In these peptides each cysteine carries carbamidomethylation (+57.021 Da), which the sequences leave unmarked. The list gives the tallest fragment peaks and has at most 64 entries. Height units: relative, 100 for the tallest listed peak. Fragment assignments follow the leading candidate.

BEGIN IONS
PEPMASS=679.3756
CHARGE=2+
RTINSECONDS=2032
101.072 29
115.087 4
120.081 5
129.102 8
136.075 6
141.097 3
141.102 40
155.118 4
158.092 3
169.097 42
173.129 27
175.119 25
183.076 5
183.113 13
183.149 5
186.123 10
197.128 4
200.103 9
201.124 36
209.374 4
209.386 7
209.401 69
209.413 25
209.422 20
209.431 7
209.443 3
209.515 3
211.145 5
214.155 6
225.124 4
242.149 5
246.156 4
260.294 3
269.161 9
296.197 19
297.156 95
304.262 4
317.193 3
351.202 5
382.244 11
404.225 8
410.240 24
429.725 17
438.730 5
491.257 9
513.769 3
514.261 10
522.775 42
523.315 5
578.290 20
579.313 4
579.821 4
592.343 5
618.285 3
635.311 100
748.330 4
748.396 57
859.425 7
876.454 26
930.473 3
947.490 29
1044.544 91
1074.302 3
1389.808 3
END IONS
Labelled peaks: Q immonium (101.072) | internal-PA-28 (141.102) | y1-17 (158.092) | internal-PA (169.097) | a2 (173.129) | y1 (175.119) | b2-18 (183.113) | internal-IP-28 (183.149) | internal-AQ (200.103) | b2 (201.124) | internal-IP (211.145) | internal-QL-28 (214.155) | internal-QL (242.149) | y2 (246.156) | b3-18 (296.197) | internal-PAQ (297.156) | y3 (317.193) | y4 (404.225) | internal-IPAQ (410.240) | y9-18(2+) (429.725) | y9(2+) (438.730) | y5 (491.257) | y11-18(2+) (513.769) | y11-17(2+) (514.261) | y11(2+) (522.775) | y6 (578.290) | y12(2+) (579.313) | b6-18 (592.343) | y7-17 (618.285) | y7 (635.311) | y8 (748.396) | y9-17 (859.425) | y9 (876.454) | y10-17 (930.473) | y10 (947.490) | y11 (1044.544)
Assignment: ISIPAQLGSSSAAR
Conf.: 0.99
Competing matches: none found
Explained intensity: 77%
Cleavages seen: 12 of 13

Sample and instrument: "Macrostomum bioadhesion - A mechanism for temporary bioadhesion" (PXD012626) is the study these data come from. This one is from Macrostomum lignano. Recorded for this sample: strain: DV1. The protein sample was treated with trypsin for digestion. Instrument = Q Exactive; fragmentation = HCD.